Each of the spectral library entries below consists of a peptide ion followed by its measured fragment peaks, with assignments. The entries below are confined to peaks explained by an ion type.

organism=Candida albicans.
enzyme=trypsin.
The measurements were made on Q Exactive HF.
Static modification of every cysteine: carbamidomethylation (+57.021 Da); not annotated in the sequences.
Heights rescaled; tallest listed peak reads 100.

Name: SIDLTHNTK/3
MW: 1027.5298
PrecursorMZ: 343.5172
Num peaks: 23
129.102 18 y1-H2O
130.086 5 y1-NH3
147.113 9 y1
173.128 100 a2
183.113 4 b2-H2O
201.123 78 b2
229.118 16 internal ID
239.114 9 internal TH
250.135 4 y4²⁺
252.109 6 internal HN
300.658 12 y5²⁺
345.177 4 y3-NH3
348.196 4 y6-H2O²⁺
353.156 7 internal THN
357.201 6 y6²⁺
362.204 17 y3
405.708 7 y7-H2O²⁺
414.714 35 y7²⁺
499.262 18 y4
582.299 4 y5-H2O
600.309 41 y5
713.391 4 y6
828.419 5 y7
Conf.: 99%

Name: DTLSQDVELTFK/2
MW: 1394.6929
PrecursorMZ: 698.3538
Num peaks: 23
129.102 18 y1-H2O
147.113 10 y1
189.087 23 a2
199.071 17 b2-H2O
201.123 9 internal LS
217.082 34 b2
294.181 14 y2
312.155 43 b3-H2O
330.165 12 b3
331.124 8 internal SQD
395.228 25 y3
399.187 7 b4-H2O
417.197 7 b4
508.312 17 y4
637.354 22 y5
736.422 23 y6
851.449 46 y7
962.481 17 y8-NH3
979.507 29 y8
1048.529 7 y9-H2O
1049.518 6 y9-NH3
1066.539 100 y9
1179.624 16 y10
Conf.: 99%

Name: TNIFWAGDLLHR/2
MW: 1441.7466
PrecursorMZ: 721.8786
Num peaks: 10
120.081 25 Imm-F
175.119 18 y1
216.098 100 b2
329.181 54 b3
538.345 24 y4
710.393 45 y6
781.430 83 y7
967.508 92 y8
1114.576 77 y9
1227.667 11 y10
Conf.: 99%

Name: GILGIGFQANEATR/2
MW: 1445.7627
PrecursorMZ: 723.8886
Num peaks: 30
120.081 2 Imm-F
143.118 14 a2
171.112 13 b2
175.119 3 y1
228.134 8 internal GIG
256.201 2 a3
276.166 3 y2
284.196 8 b3
313.223 12 a4
341.218 32 b4
347.204 7 y3
375.202 2 internal GIGF
426.306 14 a5
454.302 4 b5
476.246 3 y4
553.782 3 y10²⁺
582.293 3 y11²⁺
590.288 9 y5
629.830 2 y12-H2O²⁺
638.835 6 y12²⁺
661.325 20 y6
714.882 4 prec-H2O²⁺
772.358 3 y7-NH3
789.383 21 y7
936.451 20 y8
976.447 4 y9-NH3
993.472 100 y9
1106.556 12 y10
1163.578 30 y11
1276.662 6 y12
Conf.: 99%

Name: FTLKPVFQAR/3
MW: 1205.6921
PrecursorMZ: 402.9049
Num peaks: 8
120.081 93 Imm-F
175.119 9 y1
221.128 18 a2
359.204 11 y6²⁺
374.214 9 y3
423.252 14 y7²⁺
521.280 23 y4
717.402 100 y6
Conf.: 99%